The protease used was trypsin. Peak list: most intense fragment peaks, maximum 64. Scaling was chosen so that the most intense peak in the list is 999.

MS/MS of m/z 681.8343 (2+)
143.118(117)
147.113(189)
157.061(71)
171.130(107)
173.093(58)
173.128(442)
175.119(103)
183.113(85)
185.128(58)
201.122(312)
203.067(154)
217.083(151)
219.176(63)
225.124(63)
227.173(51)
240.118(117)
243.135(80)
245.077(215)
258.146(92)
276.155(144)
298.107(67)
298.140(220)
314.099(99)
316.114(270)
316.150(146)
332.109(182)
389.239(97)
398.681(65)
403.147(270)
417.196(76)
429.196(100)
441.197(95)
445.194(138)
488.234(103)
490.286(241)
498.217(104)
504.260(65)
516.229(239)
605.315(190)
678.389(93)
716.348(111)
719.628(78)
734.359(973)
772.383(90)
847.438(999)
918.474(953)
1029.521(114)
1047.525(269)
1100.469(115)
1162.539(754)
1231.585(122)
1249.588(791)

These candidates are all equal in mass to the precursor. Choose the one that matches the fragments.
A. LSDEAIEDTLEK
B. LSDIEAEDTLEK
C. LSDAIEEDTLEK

Choice A, LSDEAIEDTLEK. b and y ions matched: 15 for A, 11 for B and 11 for C.

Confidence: 0.99
Assigned peaks:
mz,ion
147.113,y1
276.155,y2
389.239,y3
490.286,y4
605.315,y5
734.359,y6
847.438,y7
918.474,y8
1047.525,y9
1162.539,y10
1249.588,y11
201.122,b2
316.150,b3
445.194,b4
516.229,b5
258.146,y2-H2O
716.348,y6-H2O
1029.521,y9-H2O
1231.585,y11-H2O
183.113,b2-H2O
298.140,b3-H2O
498.217,b5-H2O
173.128,a2
417.196,a4
488.234,a5
185.128,int AI
203.067,int SD
217.083,int DT
225.124,int IE-H2O
243.135,int IE
245.077,int DE
314.099,int SDE-H2O
316.114,int DEA
332.109,int SDE
403.147,int SDEA
429.196,int DEAI